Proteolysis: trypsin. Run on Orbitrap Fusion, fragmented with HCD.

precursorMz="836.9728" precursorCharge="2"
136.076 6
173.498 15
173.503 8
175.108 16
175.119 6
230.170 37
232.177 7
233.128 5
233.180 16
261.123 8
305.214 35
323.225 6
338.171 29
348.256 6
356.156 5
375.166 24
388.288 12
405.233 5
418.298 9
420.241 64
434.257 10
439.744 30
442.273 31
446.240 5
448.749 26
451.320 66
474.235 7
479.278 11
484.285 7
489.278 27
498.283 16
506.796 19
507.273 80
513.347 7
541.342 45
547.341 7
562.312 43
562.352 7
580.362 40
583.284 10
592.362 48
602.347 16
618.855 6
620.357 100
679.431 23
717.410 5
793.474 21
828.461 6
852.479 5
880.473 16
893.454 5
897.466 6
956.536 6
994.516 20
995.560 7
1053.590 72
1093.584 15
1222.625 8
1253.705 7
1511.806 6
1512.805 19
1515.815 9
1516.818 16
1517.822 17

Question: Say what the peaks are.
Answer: 451.32 = y1 +K[TMTpro] | 580.36 = y2 +E | 679.43 = y3 +V | 793.47 = y4 +N | 956.54 = y5 +Y | 1053.59 = y6 +P | 1253.71 = y8 +SL | 420.24 = b1 +[TMTpro]-D | 507.27 = b2 +S | 620.36 = b3 +L | 717.41 = b4 +P | 880.47 = b5 +Y | 994.52 = b6 +N | 1093.58 = b7 +V | 1222.63 = b8 +E | 562.35 = y2-H2O | 602.35 = b3-H2O | 479.28 = a2 | 592.36 = a3 | 852.48 = a5 | 828.46 = prec-NH3^2+ | 233.13 = int(PY-CO) | 261.12 = int(PY) | 375.17 = int(PYN) | 474.24 = int(PYNV) | 136.08 = immonium Y | 305.21 = whole tag

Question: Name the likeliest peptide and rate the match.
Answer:
1. [TMTpro]-DSLPYNVEK[TMTpro] (confident, 99%)

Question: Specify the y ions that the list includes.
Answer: y1, y2, y3, y4, y5, y6 and y8.

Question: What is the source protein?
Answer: MIA SH3 domain ER export factor 3 (Mia3, A0ABK0LMS4), residues 953 to 961.

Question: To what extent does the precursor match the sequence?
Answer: The calculated m/z comes out at 836.9737, for an error of -1.1 ppm.

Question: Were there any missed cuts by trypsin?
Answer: Missed cleavages: none.